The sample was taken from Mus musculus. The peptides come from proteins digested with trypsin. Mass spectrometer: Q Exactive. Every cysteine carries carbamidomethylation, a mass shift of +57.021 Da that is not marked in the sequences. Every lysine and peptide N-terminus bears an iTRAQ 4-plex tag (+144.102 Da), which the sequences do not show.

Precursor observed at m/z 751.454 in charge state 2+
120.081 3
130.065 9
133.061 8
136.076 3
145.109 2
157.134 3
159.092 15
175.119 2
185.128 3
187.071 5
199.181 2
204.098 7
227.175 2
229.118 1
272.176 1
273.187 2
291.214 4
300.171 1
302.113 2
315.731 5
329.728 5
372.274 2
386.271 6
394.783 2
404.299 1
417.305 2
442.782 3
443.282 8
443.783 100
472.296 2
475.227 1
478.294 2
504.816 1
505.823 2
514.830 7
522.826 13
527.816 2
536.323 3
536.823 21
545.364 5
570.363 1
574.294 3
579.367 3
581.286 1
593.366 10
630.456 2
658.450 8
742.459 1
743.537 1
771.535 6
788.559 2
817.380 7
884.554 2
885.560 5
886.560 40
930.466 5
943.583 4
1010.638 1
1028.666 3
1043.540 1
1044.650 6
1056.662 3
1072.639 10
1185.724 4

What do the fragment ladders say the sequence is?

A neutral mass of 1500.893 Da follows from the precursor at m/z 751.454 with charge 2+.

With a proton (1.007) as the starting point, the b ladder from the N-terminus reads:
b1 417.305: +416.298 = K(+144.10) with the terminal +144.10
b2 545.364: +128.059 = Q
b3 658.450: +113.086 = L/I
b4 771.535: +113.085 = L/I
b5 886.560: +115.025 = D
b6 1072.639: +186.079 = W
b7 1185.724: +113.085 = L/I
From the final b ion to the whole peptide (MH+ minus water): 298.17 = an unread stretch

Reading, N- to C-terminus: KQLLDWL<298.17> (unresolved stretches are given as masses). I and L are not distinguished.

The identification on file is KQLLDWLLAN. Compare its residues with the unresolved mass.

298.17 = LAN (calculated 298.164)
The peptide's calculated mass is 1500.891 Da.

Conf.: 99%
Interpreted peaks: 133.061 -> y1, 145.109 -> intact tag, 157.134 -> internal LA-CO, 159.092 -> imm. W, 185.128 -> internal LA, 187.071 -> y2-NH3, 199.181 -> internal LL-CO, 204.098 -> y2, 227.175 -> internal LL, 229.118 -> internal LD, 272.176 -> internal WL-CO, 300.171 -> internal WL, 302.113 -> internal DW, 417.305 -> b1, 443.783 -> b5 2+, 527.816 -> b6-H2O 2+, 536.823 -> b6 2+, 545.364 -> b2, 593.366 -> b7 2+, 630.456 -> a3, 658.450 -> b3, 743.537 -> a4, 771.535 -> b4, 886.560 -> b5, 1044.650 -> a6, 1072.639 -> b6, 1185.724 -> b7